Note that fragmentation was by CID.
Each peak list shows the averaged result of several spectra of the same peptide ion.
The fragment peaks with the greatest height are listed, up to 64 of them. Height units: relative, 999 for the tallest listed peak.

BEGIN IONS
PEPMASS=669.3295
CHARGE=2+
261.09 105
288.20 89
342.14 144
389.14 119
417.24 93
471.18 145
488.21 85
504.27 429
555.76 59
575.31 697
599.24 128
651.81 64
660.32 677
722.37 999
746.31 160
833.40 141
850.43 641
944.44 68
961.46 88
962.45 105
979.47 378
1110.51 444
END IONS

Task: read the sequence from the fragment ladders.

The precursor, m/z 669.3295 with charge state 2+, has neutral mass 1336.644 Da.

y series | from C-terminus | start H2O + H+ (19.018):
y2 288.20: +269.18 = a gap consistent with L/I + R
y3 417.24: +129.04 = E
y4 504.27: +87.03 = S
y5 575.31: +71.04 = A
y6 722.37: +147.06 = F
y7 850.43: +128.06 = Q
y8 979.47: +129.04 = E
y9 1110.51: +131.04 = M
What remains between the final y ion and the whole peptide (MH+)? 227.14 = a gap consistent with A + R, or L/I + N, or Q + V

Together the steps give [227.14]MEQFASE[269.18], with each open stretch written as its mass.

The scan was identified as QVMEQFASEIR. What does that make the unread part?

Gap 227.14 -> QV (227.127)
Gap 269.18 -> IR (269.185)
Calculated mass 1336.645 Da; observed 1336.644 Da.

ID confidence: 99%
Interpreted peaks: 288.20 = y2, 417.24 = y3, 504.27 = y4, 575.31 = y5, 722.37 = y6, 850.43 = y7, 979.47 = y8, 1110.51 = y9, 555.76 = y9^2, 488.21 = b4, 833.40 = y7-NH3, 961.46 = y8-H2O, 962.45 = y8-NH3, 342.14 = b3-NH3, 471.18 = b4-NH3, 599.24 = b5-NH3, 746.31 = b6-NH3, 660.32 = parent-H2O^2, 261.09 = ME internal, 389.14 = MEQ internal